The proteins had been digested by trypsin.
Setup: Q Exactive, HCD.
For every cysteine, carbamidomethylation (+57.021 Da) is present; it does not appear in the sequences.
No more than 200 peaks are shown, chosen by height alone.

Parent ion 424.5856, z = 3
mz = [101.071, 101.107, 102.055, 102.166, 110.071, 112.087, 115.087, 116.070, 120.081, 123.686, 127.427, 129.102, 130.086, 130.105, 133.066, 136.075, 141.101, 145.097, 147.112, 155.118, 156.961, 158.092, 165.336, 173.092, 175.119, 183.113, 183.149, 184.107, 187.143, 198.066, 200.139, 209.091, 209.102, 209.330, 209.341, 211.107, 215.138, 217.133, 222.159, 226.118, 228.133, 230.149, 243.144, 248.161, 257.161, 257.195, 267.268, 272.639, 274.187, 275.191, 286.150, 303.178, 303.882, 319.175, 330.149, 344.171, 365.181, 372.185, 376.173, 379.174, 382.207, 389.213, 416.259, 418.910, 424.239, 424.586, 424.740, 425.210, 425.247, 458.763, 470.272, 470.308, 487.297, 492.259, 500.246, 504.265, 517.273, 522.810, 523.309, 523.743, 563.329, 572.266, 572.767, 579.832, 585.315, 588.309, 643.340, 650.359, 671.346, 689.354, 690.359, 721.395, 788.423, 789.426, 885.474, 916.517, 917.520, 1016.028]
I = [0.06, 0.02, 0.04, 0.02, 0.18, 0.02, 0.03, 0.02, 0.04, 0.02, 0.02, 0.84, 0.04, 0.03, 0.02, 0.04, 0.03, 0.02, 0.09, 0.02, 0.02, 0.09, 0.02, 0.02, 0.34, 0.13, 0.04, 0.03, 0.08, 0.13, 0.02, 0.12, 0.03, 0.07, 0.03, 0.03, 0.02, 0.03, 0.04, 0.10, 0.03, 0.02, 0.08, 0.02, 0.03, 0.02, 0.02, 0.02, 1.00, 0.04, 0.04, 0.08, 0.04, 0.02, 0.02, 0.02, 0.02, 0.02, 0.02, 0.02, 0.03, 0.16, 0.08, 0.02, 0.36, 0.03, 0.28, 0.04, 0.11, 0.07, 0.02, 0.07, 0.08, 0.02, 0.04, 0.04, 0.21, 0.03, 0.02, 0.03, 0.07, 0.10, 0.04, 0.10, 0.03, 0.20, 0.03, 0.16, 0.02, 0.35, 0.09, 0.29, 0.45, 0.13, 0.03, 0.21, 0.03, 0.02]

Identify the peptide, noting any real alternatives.
LNKKVTAQDVR
Match confidence: confident

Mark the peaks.
101.071: imm(Q), 101.107: imm(K), 112.087: imm(R-NH3), 145.097: internal TA-CO, 158.092: y1-NH3+, 173.092: internal TA, 175.119: y1+, 200.139: a2+, 211.107: b2-NH3+, 228.133: b2+, 243.144: internal NK, 257.161: y2-NH3+, 257.195: internal KK, 274.187: y2+, 275.191: y2+ iso1, 372.185: y3-NH3+, 389.213: y3+, 418.910: precursor-NH3+++, 424.586: precursor+++, 458.763: y8++, 470.308: internal NKKV, 500.246: y4-NH3+, 517.273: y4+, 522.810: y9++, 523.309: y9++ iso1, 579.832: y10++, 588.309: y5+, 671.346: y6-H2O+, 689.354: y6+, 690.359: y6+ iso1, 788.423: y7+, 789.426: y7+ iso1, 916.517: y8+, 917.520: y8+ iso1

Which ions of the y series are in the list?
y1, y2, y3, y4, y5, y6, y7, y8, y9 and y10.

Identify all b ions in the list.
b2.

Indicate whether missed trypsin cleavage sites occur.
Missed sites: 2, after K3 and K4.